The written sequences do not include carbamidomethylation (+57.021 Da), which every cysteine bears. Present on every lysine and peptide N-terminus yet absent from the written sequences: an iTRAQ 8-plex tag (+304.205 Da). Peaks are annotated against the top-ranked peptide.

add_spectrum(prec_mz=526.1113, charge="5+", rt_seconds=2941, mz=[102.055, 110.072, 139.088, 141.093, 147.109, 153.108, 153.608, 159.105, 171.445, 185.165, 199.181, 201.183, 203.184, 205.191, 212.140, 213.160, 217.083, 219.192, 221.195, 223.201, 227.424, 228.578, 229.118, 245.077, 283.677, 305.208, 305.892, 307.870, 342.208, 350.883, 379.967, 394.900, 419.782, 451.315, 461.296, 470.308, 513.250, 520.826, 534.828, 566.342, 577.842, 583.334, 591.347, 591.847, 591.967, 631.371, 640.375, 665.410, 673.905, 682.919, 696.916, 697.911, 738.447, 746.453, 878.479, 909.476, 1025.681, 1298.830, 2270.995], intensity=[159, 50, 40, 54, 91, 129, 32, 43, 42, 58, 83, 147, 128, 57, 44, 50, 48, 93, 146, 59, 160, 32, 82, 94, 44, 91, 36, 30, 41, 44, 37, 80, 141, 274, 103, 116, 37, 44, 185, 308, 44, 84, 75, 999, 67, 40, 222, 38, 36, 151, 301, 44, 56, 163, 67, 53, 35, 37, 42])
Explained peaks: y1 +K = 451.315, y2 +D = 566.342, y2^2 = 283.677, y3 +V = 665.410, y5 +DE = 909.476, b2^2 +TK = 419.782, b3^2 +T = 470.308, b4^2 +E = 534.828, b5^2 +N = 591.847, b6^2 +P = 640.375, b7^2 +L = 696.916, b8^2 +V = 746.453, b3-18^2 = 461.296, b5-17^2 = 583.334, b6-18^2 = 631.371, LV-28 internal = 185.165, LV internal = 213.160, DE-28 internal = 217.083, ID internal = 229.118, DE internal = 245.077, imm. E = 102.055
Match: TKTENPLVLIDEVDK
Estimated confidence: very strong, 99%
PTMs: only the fixed ones | Formula: C96[13C]21H200N27[15N]3O36 | Calculated mass: 2625.5357 Da | Share of listed intensity explained: 59% | Backbone bonds with an ion: 11 of 14 | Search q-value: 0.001 | Source protein: Lon protease homolog, mitochondrial (LONP1, A0A8C2PBZ7) | Position in protein: 604-618 | Taxon: Capra hircus | Measured neutral mass: 2625.520 Da | Stretches of unproven order: T1-K2, D11-E12

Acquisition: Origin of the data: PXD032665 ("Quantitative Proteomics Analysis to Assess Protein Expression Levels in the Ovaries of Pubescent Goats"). Source species: Capra hircus. Experimental condition: strain: Anhui white goat; material: ovary; itraq mix: prepubertal and pubertal ovaries. The peptides come from proteins digested with trypsin. Mass spectrometer used: Q Exactive HF.